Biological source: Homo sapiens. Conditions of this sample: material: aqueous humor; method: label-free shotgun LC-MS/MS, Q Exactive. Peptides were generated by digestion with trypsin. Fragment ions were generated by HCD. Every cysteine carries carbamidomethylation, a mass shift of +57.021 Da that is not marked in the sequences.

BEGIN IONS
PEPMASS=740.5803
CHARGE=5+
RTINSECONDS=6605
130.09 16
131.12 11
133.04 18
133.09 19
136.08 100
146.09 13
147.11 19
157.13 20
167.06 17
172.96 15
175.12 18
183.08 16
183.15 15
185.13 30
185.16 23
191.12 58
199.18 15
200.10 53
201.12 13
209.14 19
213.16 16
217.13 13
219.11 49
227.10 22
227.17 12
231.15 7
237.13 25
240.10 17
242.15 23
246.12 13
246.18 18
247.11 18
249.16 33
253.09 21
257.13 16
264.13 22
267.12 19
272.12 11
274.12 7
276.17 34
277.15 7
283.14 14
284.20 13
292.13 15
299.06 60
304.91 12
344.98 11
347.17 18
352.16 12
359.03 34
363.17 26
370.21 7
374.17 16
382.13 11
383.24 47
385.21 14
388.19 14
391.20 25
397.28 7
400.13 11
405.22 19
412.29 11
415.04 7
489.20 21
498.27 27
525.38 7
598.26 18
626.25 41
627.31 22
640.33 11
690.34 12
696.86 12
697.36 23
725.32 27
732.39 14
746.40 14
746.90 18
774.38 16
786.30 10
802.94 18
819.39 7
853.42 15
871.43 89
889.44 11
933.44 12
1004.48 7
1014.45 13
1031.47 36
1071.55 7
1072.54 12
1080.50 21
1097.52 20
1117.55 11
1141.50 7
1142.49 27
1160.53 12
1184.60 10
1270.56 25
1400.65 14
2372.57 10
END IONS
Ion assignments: 147.11: y1, 246.18: y2, 383.24: y3, 498.27: y4, 627.31: y5, 774.38: y6, 871.43: y7, 1031.47: y8, 1400.65: y11, 276.17: b2, 391.20: b3, 690.34: b6, 819.39: b7, 933.44: b8, 1080.50: b9, 640.33: b11 2+, 696.86: b12 2+, 746.40: b13 2+, 802.94: b14 2+, 1184.60: b30 3+, 130.09: y1-NH3, 853.42: y7-H2O, 1014.45: y8-NH3, 1141.50: y9-H2O, 1142.49: y9-NH3, 1270.56: y10-NH3, 374.17: b3-NH3, 284.20: internal ALV, 347.17: internal FAQ, 352.16: internal DHV, 363.17: internal AQY, 382.13: internal EDH, 397.28: internal ALVL, 405.22: internal QYL, 412.29: internal KALV, 489.20: internal PFED, 626.25: internal PFEDH, 133.04: imm C(cam), 136.08: imm Y, 697.36: b12 2+ isotope, 746.90: b13 2+ isotope
Proposed sequence: FKDLGEENFKALVLIAFAQYLQQCPFEDHVK via the M+1 peak (probable)
Mods: only the fixed ones
Share of listed intensity explained: 46%
Species: Homo sapiens